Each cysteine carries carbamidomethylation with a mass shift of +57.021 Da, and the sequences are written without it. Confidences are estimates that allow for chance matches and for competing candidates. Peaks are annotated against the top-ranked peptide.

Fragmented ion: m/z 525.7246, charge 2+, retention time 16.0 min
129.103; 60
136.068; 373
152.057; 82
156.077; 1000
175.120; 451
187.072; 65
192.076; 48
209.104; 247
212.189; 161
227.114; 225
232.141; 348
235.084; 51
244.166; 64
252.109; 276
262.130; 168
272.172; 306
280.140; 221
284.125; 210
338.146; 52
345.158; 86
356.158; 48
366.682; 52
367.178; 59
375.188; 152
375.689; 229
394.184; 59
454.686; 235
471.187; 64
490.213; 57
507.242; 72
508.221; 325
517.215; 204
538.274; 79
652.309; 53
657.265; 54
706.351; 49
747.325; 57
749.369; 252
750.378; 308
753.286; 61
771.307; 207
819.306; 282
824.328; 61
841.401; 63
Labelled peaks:
156.08 y(1)
227.11 y(2)
356.16 y(3)
471.19 y(4)
657.27 y(5)
771.31 y(6)
454.69 y(7)^2
280.14 b(3)
394.18 b(4)
824.33 b(7)
209.10 y(2)-H2O
338.15 y(3)-H2O
262.13 b(3)-H2O
517.22 precursor-NH3^2
Ranking:
- AAHNWDEAH - high, 99%
Modified residues: none | Formula: C45H59N15O15 | Theoretical neutral mass: 1049.4315 Da | Intensity explained: 38% | Backbone bonds with an ion: 7 of 8 | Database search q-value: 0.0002 | Protein's organism: Brucella abortus | Precursor neutral mass: 1049.435 Da | Order not fixed by the main ion series: none

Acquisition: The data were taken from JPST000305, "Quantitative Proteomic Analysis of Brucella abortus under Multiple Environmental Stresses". Species of origin: Brucella abortus. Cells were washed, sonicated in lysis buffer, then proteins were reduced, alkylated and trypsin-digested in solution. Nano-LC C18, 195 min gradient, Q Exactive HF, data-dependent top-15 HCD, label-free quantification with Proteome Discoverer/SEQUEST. Sample details: strain: 104-M; material: cells. The protein sample was treated with trypsin for digestion.